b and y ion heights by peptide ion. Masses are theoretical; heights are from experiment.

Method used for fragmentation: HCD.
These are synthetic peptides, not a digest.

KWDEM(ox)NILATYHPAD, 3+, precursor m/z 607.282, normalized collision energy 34
Mz 134.04 Int 32 [y1]
Mz 302.13 Int 48 [y3]
Mz 315.18 Int 10 [b2]
Mz 353.65 Int 36 [b5²⁺]
Mz 410.67 Int 21 [b6²⁺]
Mz 430.21 Int 22 [b3]
Mz 439.19 Int 35 [y4]
Mz 467.21 Int 9 [b7²⁺]
Mz 559.25 Int 28 [b4]
Mz 602.26 Int 17 [y5]
Mz 703.30 Int 28 [y6]
Mz 706.29 Int 40 [b5]
Mz 774.34 Int 79 [y7]
Mz 820.33 Int 100 [b6]
Mz 887.43 Int 58 [y8]
Mz 933.41 Int 42 [b7]

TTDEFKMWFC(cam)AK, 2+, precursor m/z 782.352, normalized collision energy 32
Mz 147.11 Int 44 [y1]
Mz 203.10 Int 31 [b2]
Mz 218.15 Int 43 [y2]
Mz 318.13 Int 43 [b3]
Mz 378.18 Int 66 [y3]
Mz 447.17 Int 33 [b4]
Mz 525.25 Int 72 [y4]
Mz 559.27 Int 14 [y8²⁺]
Mz 594.24 Int 6 [b5]
Mz 623.79 Int 13 [y9²⁺]
Mz 681.30 Int 30 [y10²⁺]
Mz 711.33 Int 66 [y5]
Mz 722.34 Int 5 [b6]
Mz 731.83 Int 22 [y11²⁺]
Mz 842.37 Int 100 [y6]
Mz 853.38 Int 22 [b7]
Mz 970.46 Int 66 [y7]
Mz 1039.46 Int 14 [b8]
Mz 1117.53 Int 46 [y8]
Mz 1186.52 Int 6 [b9]
Mz 1246.57 Int 13 [y9]
Mz 1361.60 Int 26 [y10]

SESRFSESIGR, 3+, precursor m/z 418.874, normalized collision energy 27
Mz 175.12 Int 5 [y1]
Mz 216.63 Int 2 [y4²⁺]
Mz 217.08 Int 11 [b2]
Mz 232.14 Int 12 [y2]
Mz 345.22 Int 10 [y3]
Mz 347.66 Int 1 [b6²⁺]
Mz 412.18 Int 2 [b7²⁺]
Mz 432.26 Int 26 [y4]
Mz 460.22 Int 3 [b4]
Mz 476.25 Int 4 [y8²⁺]
Mz 519.77 Int 100 [y9²⁺]
Mz 561.30 Int 9 [y5]
Mz 584.29 Int 25 [y10²⁺]
Mz 607.28 Int 6 [b5]
Mz 648.33 Int 3 [y6]
Mz 694.32 Int 5 [b6]
Mz 795.40 Int 2 [y7]
Mz 823.36 Int 3 [b7]
Mz 910.39 Int 3 [b8]

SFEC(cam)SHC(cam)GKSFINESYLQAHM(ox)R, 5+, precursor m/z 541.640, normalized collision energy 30
Mz 175.12 Int 29 [y1]
Mz 230.11 Int 9 [y3²⁺]
Mz 235.11 Int 91 [b2]
Mz 265.63 Int 12 [y4²⁺]
Mz 322.15 Int 23 [y2]
Mz 329.66 Int 18 [y5²⁺]
Mz 364.15 Int 6 [b3]
Mz 386.20 Int 46 [y6²⁺]
Mz 459.21 Int 66 [y3]
Mz 467.73 Int 32 [y7²⁺]
Mz 511.25 Int 62 [y8²⁺]
Mz 530.25 Int 100 [y4]
Mz 547.21 Int 19 [b9²⁺]
Mz 575.77 Int 36 [y9²⁺]
Mz 632.79 Int 65 [y10²⁺]
Mz 652.97 Int 13 [y16³⁺]
Mz 658.31 Int 86 [y5]
Mz 689.33 Int 26 [y11²⁺]
Mz 727.67 Int 10 [y18³⁺]
Mz 762.87 Int 17 [y12²⁺]
Mz 771.39 Int 36 [y6]
Mz 781.01 Int 15 [y19³⁺]
Mz 806.38 Int 13 [y13²⁺]
Mz 842.35 Int 21 [b14²⁺]
Mz 934.46 Int 13 [y7]

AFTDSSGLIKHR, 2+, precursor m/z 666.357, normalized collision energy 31
Mz 175.12 Int 45 [y1]
Mz 219.11 Int 63 [b2]
Mz 312.18 Int 49 [y2]
Mz 320.16 Int 16 [b3]
Mz 362.23 Int 3 [y6²⁺]
Mz 405.75 Int 6 [y7²⁺]
Mz 435.19 Int 8 [b4]
Mz 440.27 Int 48 [y3]
Mz 449.27 Int 36 [y8²⁺]
Mz 506.78 Int 24 [y9²⁺]
Mz 522.22 Int 5 [b5]
Mz 553.36 Int 33 [y4]
Mz 557.30 Int 100 [y10²⁺]
Mz 630.84 Int 38 [y11²⁺]
Mz 723.46 Int 47 [y6]
Mz 779.36 Int 8 [b8]
Mz 810.49 Int 48 [y7]
Mz 892.44 Int 3 [b9]
Mz 897.53 Int 56 [y8]
Mz 1012.55 Int 50 [y9]
Mz 1113.60 Int 72 [y10]

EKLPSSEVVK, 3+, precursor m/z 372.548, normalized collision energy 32
Mz 147.11 Int 83 [y1]
Mz 173.13 Int 9 [y3²⁺]
Mz 258.14 Int 68 [b2]
Mz 371.23 Int 14 [b3]
Mz 485.27 Int 3 [b9²⁺]
Mz 745.41 Int 100 [y7]

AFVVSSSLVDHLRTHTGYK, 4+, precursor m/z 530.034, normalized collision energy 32
Mz 147.11 Int 23 [y1]
Mz 219.11 Int 53 [b2]
Mz 318.18 Int 8 [b3]
Mz 556.80 Int 18 [y9²⁺]
Mz 567.63 Int 8 [y15³⁺]
Mz 605.30 Int 9 [y5]
Mz 614.32 Int 20 [y10²⁺]
Mz 628.34 Int 7 [b12²⁺]
Mz 663.85 Int 26 [y11²⁺]
Mz 720.39 Int 17 [y12²⁺]
Mz 763.91 Int 41 [y13²⁺]
Mz 807.42 Int 45 [y14²⁺]
Mz 850.94 Int 100 [y15²⁺]
Mz 1227.62 Int 9 [y10]